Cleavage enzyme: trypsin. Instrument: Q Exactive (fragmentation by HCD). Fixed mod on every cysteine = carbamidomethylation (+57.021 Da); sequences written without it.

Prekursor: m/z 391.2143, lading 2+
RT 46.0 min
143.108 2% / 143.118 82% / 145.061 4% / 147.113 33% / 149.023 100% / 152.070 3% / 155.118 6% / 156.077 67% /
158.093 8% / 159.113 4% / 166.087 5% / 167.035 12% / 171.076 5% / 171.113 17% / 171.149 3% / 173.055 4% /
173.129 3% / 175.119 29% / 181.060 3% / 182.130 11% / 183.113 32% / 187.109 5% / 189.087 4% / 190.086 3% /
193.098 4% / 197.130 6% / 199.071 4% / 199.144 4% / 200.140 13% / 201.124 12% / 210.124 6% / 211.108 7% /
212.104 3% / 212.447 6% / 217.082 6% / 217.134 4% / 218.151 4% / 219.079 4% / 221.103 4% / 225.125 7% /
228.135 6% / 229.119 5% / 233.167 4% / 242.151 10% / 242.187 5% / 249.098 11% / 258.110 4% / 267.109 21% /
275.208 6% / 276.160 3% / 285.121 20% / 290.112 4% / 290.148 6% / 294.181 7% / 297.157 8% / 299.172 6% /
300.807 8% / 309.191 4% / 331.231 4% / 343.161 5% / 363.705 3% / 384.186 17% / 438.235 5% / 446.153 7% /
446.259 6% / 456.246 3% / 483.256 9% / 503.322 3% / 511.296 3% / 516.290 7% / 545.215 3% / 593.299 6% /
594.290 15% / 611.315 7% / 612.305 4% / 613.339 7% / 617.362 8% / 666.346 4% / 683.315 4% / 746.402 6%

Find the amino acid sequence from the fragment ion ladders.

For precursor m/z 391.2143 and charge 2+: neutral mass 780.414 Da.

Series: y; read from: C-terminus; start: water plus a proton (19.018):
y1 156.077: +137.059 = H
y2 285.121: +129.044 = E
y3 384.186: +99.065 = V
y4 483.256: +99.070 = V
y5 611.315: +128.059 = Q
The last y ion falls 170.11 short of MH+, which corresponds to possibly A + V, or G + L/I (order not shown)

With a proton (1.007) as the starting point, the b ladder from the N-terminus reads:
b2 171.113: +170.106 = possibly A + V, or G + L/I (order not shown)
b3 299.172: +128.059 = Q

Together the steps give <gap 170.106>QVVEH, with each open stretch written as its mass.

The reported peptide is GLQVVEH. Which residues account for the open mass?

Gap 170.106 -> GL (170.106)
The peptide's calculated mass is 780.413 Da.

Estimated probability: 98%
Peak identities: 143.118 = a2 | 156.077 = y1 | 171.113 = b2 | 267.109 = y2-H2O | 285.121 = y2 | 297.157 = y5-H2O 2+ | 299.172 = b3 | 384.186 = y3 | 456.246 = int QVVE | 483.256 = y4 | 593.299 = y5-H2O | 594.290 = y5-NH3 | 611.315 = y5